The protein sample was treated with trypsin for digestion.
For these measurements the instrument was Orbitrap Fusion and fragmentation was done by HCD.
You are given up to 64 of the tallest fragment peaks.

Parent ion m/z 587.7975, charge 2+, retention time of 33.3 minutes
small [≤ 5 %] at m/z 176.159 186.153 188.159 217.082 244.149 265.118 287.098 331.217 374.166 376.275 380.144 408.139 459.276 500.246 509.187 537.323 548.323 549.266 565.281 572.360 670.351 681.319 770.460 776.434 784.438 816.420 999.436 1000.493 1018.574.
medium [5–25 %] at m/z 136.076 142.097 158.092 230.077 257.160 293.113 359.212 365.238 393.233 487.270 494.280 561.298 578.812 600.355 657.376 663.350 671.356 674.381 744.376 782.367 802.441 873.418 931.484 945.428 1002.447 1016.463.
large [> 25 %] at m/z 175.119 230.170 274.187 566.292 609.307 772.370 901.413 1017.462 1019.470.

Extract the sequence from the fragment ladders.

Precursor at m/z 587.7975 and 2+, hence neutral mass 1173.580 Da.

Reading the y ions from the C-terminus, with water plus a proton (19.018) as the start:
y1 175.119: +156.101 = R
y2 274.187: +99.068 = V
y4 566.292: +292.105 = a gap, perhaps E + Y
y5 681.319: +115.027 = D
y6 782.367: +101.048 = T
End of the y ladder to MH+: 392.22 = Y with the terminal +229.16

With a proton (1.007) as the starting point, the b ladder from the N-terminus reads:
b1 393.233: +392.226 = Y with the terminal +229.16
b2 494.280: +101.047 = T
b3 609.307: +115.027 = D
b4 772.370: +163.063 = Y
b5 901.413: +129.043 = E
Step from the final b ion to the whole peptide (MH+ - H2O): 255.16 = a gap, perhaps R + V

Peptide matched to the spectrum: [TMT6plex]-YTDYEVR, computed mass 1173.587 Da.

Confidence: 99%
Fragment assignments: {"175.119": "y1+ +R", "274.187": "y2+ +V", "566.292": "y4+ +YE", "681.319": "y5+ +D", "782.367": "y6+ +T", "393.233": "b1+ +[TMT6plex]-Y", "494.280": "b2+ +T", "609.307": "b3+ +D", "772.370": "b4+ +Y", "901.413": "b5+ +E", "158.092": "y1-NH3+", "257.160": "y2-NH3+", "549.266": "y4-NH3+", "365.238": "a1+", "744.376": "a4+", "873.418": "a5+", "217.082": "int. TD", "265.118": "int. YE-CO", "293.113": "int. YE", "380.144": "int. TDY", "408.139": "int. DYE", "509.187": "int. TDYE", "136.076": "immonium Y", "230.170": "whole tag"}